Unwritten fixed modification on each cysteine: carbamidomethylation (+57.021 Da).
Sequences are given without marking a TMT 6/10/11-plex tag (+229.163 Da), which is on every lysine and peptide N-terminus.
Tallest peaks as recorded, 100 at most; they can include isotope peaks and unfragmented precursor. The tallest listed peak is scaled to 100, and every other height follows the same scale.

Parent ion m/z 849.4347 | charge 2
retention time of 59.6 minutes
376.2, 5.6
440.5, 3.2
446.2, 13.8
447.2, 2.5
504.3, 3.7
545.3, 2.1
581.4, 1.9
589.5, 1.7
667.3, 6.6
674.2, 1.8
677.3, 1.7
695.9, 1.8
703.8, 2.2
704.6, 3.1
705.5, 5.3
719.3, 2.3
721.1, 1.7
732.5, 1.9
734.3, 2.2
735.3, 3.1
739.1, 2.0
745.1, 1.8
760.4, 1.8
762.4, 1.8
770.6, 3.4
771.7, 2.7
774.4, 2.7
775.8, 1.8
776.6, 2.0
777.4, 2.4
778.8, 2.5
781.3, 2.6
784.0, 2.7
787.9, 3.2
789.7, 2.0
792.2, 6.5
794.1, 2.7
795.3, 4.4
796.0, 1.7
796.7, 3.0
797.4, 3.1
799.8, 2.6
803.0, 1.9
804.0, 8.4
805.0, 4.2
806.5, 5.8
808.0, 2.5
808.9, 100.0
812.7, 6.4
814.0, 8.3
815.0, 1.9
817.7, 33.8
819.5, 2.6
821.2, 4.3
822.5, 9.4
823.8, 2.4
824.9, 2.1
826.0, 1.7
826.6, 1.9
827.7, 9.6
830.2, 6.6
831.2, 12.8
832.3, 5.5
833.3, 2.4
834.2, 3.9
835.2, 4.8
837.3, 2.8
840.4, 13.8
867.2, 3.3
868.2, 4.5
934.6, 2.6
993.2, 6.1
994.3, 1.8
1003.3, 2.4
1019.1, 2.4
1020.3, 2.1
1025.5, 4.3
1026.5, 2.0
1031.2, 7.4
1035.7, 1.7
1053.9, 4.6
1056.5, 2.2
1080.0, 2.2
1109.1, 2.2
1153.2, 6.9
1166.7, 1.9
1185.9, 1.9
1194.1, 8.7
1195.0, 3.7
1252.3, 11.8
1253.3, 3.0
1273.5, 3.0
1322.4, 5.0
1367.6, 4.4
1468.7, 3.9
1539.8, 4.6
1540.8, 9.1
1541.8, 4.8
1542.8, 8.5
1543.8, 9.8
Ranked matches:
1. TDVCYYYQK (prob. 0.99)
Mods: only the fixed ones | Molecular formula: C72[13C]8H118N14[15N]2O22S | Precursor error: +0.7 ppm | Share of listed intensity explained: 21% | Cleavages seen: 7 of 8 | Taxon: Homo sapiens
Peak identities:
446.2: b2
447.2: b2+i
504.3: y2
545.3: b3
667.3: y3
830.2: y4
840.4: parent-H2O^2
868.2: b5
993.2: y5
994.3: y5+i
1003.3: a6
1031.2: b6
1153.2: y6
1194.1: b7
1195.0: b7+i
1252.3: y7
1253.3: y7+i
1322.4: b8

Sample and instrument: Source organism: Homo sapiens. Sample conditions: run type: fraction series; material: hiPSC-derived pancreatic endocrine cells and adult pancreatic islets (mixed in TMT pool); extract: basic pH reversed-phase peptide fraction. Protease for the digest: trypsin. The instrument in this experiment was Orbitrap Fusion; ions were fragmented by CID. Low-resolution MS/MS; allow 0.5 m/z on fragment masses.